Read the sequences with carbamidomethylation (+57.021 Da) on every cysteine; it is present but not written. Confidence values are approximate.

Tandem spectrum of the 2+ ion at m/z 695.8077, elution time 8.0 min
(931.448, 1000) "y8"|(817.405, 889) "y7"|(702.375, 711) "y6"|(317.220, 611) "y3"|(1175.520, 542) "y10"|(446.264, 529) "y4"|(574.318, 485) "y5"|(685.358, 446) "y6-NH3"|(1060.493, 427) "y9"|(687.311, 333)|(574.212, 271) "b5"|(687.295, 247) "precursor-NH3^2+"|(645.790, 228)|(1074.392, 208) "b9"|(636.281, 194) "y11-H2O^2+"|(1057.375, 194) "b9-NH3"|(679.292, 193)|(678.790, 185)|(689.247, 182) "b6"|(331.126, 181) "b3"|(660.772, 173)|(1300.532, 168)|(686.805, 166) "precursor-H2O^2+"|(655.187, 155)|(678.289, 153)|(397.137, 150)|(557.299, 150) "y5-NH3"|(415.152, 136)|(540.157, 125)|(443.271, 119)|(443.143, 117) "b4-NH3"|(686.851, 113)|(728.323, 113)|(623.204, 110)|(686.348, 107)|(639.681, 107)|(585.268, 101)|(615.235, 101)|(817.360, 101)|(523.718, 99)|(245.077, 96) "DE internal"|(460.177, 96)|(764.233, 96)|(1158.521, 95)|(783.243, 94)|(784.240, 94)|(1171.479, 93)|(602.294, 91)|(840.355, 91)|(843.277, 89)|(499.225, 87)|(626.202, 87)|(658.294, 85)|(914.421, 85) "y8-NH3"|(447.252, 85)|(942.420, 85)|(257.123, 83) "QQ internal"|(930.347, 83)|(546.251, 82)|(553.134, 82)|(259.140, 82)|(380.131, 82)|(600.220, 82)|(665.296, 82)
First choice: TNDENDQQEVAK, very high, 99%
Mods: none | Explained intensity: 61%

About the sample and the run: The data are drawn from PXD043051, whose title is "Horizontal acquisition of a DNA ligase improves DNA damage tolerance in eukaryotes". The material is from Adineta vaga. Recorded for this sample: material: whole animal soluble protein extract. Protein digestion was performed with trypsin. Instrument used: timsTOF Pro.